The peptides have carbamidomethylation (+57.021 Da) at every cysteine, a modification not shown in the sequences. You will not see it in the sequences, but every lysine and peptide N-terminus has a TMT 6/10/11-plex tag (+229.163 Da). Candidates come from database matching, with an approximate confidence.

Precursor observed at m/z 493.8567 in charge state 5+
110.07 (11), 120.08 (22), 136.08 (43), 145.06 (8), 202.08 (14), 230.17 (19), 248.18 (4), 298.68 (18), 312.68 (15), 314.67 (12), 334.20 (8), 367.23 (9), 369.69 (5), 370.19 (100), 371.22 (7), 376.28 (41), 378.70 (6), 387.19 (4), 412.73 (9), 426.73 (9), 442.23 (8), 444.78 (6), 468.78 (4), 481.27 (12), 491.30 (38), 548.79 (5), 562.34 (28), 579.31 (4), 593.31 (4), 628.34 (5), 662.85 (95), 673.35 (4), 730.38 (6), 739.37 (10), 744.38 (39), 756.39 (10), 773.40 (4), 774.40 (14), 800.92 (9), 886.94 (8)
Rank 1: HPDRPYTLDYIN(deam)GMADK 95%
PTMs: deamidation on N12
Monoisotopic mass: 2464.2462 Da
Error: +0.4 ppm
Share of listed intensity explained: 53%
Protein: Acetyl-coenzyme A carboxylase carboxyl transferase subunit alpha (accA, A0A411DHZ3)
Residues: 64-80
Precursor neutral mass: 2464.247 Da
Residues whose order the peaks leave open: P2-D3, R4-T7, L8-D9, N12-G13
Annotated peaks: 110.07 [Imm-H], 136.08 [Imm-Y], 230.17 [intact tag], 367.23 [b1], 376.28 [y1], 442.23 [b9+++], 491.30 [y2], 548.79 [b7++], 562.34 [y3], 579.31 [b3], 662.85 [b9++], 744.38 [b10++], 800.92 [b11++], 886.94 [b13++]

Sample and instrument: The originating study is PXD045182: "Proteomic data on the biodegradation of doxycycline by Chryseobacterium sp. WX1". Organism of origin: Chryseobacterium sp. P567. Protein digestion was performed with trypsin. Instrument = Orbitrap Exploris 480; fragmentation = HCD.